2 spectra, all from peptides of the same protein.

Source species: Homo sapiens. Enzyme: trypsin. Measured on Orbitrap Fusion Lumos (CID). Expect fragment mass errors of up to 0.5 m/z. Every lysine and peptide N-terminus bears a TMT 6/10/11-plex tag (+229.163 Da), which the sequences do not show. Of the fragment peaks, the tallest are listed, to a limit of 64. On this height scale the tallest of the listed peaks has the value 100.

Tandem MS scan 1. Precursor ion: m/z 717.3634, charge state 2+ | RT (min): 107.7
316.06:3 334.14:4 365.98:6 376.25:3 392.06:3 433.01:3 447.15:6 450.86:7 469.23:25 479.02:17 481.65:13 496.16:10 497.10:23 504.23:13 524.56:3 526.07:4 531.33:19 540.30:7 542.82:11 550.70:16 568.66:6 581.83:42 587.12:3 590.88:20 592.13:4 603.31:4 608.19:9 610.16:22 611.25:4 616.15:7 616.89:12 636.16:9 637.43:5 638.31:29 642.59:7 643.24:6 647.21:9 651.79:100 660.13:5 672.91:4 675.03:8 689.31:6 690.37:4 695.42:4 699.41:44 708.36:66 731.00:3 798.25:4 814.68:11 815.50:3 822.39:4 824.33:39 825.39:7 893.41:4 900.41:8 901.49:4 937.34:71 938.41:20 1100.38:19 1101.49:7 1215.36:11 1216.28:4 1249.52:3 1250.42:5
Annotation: 334.14 = y3; 497.10 = y4; 610.16 = y5; 798.25 = y7; 636.16 = b4; 824.33 = b6; 937.34 = b7; 1100.38 = b8; 1215.36 = b9; 316.06 = y3-18; 479.02 = y4-18; 592.13 = y5-18; 608.19 = a4; 708.36 = p-18^2+; 611.25 = y5 13C; 825.39 = b6 13C; 938.41 = b7 13C; 1101.49 = b8 13C; 1216.28 = b9 13C
Proposed sequence: TTGFGMIYDSL
Assignment confidence: high, 99%

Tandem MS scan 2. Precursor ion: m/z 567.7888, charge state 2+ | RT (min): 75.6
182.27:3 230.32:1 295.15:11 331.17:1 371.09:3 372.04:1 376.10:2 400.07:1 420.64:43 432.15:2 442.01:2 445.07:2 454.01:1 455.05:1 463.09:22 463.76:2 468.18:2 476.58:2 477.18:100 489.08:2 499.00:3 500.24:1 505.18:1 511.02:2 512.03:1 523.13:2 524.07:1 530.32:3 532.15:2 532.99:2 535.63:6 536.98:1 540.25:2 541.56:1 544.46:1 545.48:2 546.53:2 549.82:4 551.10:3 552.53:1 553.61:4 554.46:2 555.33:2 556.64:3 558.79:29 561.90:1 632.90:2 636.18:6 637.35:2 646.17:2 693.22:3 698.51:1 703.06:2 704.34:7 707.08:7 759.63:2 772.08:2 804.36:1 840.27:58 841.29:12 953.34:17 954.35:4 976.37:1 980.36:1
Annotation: 295.15 = y2; 442.01 = y3; 499.00 = y4; 489.08 = b3; 636.18 = b4; 693.22 = b5; 840.27 = b6; 953.34 = b7; 558.79 = p-18^2+; 637.35 = b4 13C; 841.29 = b6 13C; 954.35 = b7 13C
Proposed sequence: TTGFGM(ox)IY
Assignment confidence: high, 99%

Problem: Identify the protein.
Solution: Small ribosomal subunit protein eS24 (RPS24, P62847).

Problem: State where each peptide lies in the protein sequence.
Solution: TTGFGMIY (69-76), TTGFGMIYDSL (69-79).

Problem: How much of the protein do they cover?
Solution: The peptides cover 11 of the 133 residues, i.e. 8%.